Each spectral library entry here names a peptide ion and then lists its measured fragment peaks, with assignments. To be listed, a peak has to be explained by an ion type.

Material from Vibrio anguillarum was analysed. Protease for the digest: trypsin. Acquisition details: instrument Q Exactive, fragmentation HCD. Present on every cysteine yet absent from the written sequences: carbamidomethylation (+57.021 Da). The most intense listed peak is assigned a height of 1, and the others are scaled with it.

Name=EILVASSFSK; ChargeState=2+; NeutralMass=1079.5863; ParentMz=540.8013
# M/Z	Height	Annotation
838.464	0.04	y8
725.383	0.07	y7
626.315	0.15	y6
608.303	0.01	y6-H2O
555.278	0.06	y5
468.246	0.03	y4
409.172	0.01	int(SSFS)
381.213	0.04	y3
356.217	0.03	b3
338.207	0.09	b3-H2O
322.140	0.02	int(SSF)
304.130	0.02	int(SSF-H2O)
243.134	0.21	b2
235.108	0.02	int(SF)
234.145	0.12	y2
225.124	0.08	b2-H2O
216.133	0.03	y2-H2O
215.139	0.62	a2
213.160	0.07	int(LV)
207.113	0.02	int(SF-CO)
185.165	0.17	int(LV-CO)
171.113	0.04	int(VA)
159.076	0.02	int(AS)
147.113	0.09	y1
143.118	0.03	int(VA-CO)
130.086	0.04	y1-NH3
129.102	0.11	y1-H2O
120.081	0.12	F immonium
102.055	0.06	a1
86.097	1.00	L/I immonium
84.081	0.09	K-NH3 immonium
84.045	0.06	E-H2O immonium
//
Certainty: very high, 99%